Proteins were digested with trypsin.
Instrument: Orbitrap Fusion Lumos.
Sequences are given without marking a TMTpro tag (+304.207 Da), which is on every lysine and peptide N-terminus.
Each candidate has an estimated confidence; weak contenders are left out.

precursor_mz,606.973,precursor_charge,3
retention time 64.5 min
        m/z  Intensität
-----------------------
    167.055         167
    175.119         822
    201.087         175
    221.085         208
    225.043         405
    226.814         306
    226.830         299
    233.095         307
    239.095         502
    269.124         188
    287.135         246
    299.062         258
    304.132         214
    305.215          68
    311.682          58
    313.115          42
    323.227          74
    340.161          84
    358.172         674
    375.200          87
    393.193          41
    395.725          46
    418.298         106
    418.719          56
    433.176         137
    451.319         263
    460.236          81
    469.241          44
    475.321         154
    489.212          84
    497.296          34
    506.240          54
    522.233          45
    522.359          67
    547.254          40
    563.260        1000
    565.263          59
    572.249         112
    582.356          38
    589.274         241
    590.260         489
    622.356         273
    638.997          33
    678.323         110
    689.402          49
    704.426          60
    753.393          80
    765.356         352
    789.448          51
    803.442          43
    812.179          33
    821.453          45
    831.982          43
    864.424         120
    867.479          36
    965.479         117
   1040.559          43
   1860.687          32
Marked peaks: y1 (175.119) | y3 (393.193) | y4 (522.233) | y6 (678.323) | y7 (765.356) | y8 (864.424) | y9 (965.479) | b1 (418.298) | b2 (475.321) | b3 (622.356) | b4 (753.393) | b4-64 (689.402) | cleaved tag (305.215)
Top hit: LGM(+15.99)MTTVSGVEMSR (very strong, 99%)
Molecular formula: C68[13C]7H132N18[15N]2O25S3 | Precursor neutral mass: 1817.897 Da